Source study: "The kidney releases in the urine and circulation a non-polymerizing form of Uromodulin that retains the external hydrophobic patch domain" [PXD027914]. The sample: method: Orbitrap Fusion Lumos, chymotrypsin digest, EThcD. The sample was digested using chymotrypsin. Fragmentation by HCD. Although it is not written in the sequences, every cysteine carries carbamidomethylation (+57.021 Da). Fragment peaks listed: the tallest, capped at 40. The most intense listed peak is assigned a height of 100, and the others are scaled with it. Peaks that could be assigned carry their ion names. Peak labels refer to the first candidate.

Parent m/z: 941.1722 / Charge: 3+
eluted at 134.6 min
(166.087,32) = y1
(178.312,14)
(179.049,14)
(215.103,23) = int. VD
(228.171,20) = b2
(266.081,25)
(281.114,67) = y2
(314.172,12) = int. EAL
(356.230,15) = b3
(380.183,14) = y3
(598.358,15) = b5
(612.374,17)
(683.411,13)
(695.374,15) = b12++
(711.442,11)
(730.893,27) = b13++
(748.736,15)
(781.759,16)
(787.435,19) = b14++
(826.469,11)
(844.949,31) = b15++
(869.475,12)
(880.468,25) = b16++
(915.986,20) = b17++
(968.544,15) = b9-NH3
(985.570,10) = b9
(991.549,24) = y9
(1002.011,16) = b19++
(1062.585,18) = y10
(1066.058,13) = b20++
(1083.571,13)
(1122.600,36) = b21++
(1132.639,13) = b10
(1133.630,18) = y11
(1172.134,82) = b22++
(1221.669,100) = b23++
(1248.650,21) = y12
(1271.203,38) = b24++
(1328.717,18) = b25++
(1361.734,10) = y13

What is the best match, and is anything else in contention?
* VKQIESKTAFQEALDAAGDKLVVVDF	99%

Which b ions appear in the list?
b2, b3, b5, b9, b10, b12, b13, b14, b15, b16, b17, b19, b20, b21, b22, b23, b24 and b25.

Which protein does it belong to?
Thioredoxin (TXN, P10599), residues 2 to 27.

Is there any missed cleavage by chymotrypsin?
Yes, 3: after F10, L14 and L21.